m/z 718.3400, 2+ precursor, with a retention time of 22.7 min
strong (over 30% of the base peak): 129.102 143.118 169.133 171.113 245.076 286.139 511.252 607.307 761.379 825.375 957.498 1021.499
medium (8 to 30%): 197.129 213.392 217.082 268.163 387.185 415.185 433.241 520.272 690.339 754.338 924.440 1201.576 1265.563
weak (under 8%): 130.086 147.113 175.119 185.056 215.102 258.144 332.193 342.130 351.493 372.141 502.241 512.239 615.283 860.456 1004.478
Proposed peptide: AVDEPVAM[Oxidation]SSTGQK
Probability: 99%
Calculated mass: 1434.6661 Da | Explained intensity: 94% | Bonds covered: 11 of 13 | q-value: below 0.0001 | Precursor neutral mass: 1434.665 Da
Assigned peaks: 129.10 (y1-H2O+); 130.09 (y1-NH3+); 143.12 (a2+); 147.11 (y1+); 169.13 (int PV-CO); 171.11 (b2+); 197.13 (int PV); 215.10 (int VD); 217.08 (int DE-CO); 245.08 (int DE); 258.14 (a3+); 268.16 (int PVA); 286.14 (b3+); 332.19 (y3+); 342.13 (int DEP); 387.19 (a4+); 415.19 (b4+); 433.24 (y4+); 502.24 (y10-H2O++); 511.25 (y10++); 512.24 (b5+); 520.27 (y5+); 607.31 (y6+); 690.34 (y7-CH4SO+); 754.34 (y7+); 761.38 (y8-CH4SO+); 825.38 (y8+); 924.44 (y9+); 957.50 (y10-CH4SO+); 1004.48 (y10-NH3+); 1021.50 (y10+); 1201.58 (y12-CH4SO+); 1265.56 (y12+)

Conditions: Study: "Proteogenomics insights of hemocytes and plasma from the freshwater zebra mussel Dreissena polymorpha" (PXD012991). Sample source (organism): Dreissena polymorpha. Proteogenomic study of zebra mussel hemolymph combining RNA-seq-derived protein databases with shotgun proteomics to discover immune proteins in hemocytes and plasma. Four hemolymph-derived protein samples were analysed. For digestion, trypsin was used. Note that the instrument was Q Exactive.